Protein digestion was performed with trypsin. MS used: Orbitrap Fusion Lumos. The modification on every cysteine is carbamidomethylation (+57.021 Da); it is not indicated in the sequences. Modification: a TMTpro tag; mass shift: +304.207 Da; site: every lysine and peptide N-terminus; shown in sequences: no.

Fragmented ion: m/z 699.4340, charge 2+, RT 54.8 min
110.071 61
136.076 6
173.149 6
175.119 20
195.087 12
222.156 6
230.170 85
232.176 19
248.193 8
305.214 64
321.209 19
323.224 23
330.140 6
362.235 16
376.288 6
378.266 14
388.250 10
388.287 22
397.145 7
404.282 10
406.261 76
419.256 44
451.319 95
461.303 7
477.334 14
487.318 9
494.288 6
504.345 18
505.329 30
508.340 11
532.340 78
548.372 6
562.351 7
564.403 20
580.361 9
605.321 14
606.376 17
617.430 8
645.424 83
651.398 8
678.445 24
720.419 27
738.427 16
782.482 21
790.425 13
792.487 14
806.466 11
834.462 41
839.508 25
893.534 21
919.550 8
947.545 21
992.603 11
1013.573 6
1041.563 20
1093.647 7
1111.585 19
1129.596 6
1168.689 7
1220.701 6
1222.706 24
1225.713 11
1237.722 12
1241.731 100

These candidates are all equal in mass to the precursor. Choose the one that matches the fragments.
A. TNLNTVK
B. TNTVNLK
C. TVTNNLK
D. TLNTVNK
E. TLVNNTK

Option C.

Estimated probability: 0.99
Peak labels: 451.319 [y1+]; 406.261 [b1+]; 305.214 [intact tag]; 834.462 [b5+]; 505.329 [b2+]; 720.419 [b4+]; 678.445 [y3+]; 893.534 [y5+]; 947.545 [b6+]; 564.403 [y2+]; 606.376 [b3+]; 477.334 [a2+]; 378.266 [a1+]; 792.487 [y4+]; 992.603 [y6+]; 806.466 [a5+]; 487.318 [b2-H2O+]; 919.550 [a6+]; 330.140 [internal TNN]
Probably mixed in: NIIHGSDSVESAEK (3+, m/z 698.72): 532.340 [b2+]; 580.361 [y2+]; 645.424 [b3+]; 651.398 [y3+]; 738.427 [y4+]; 782.482 [b4+]; 839.508 [b5+]; 1041.563 [b7+]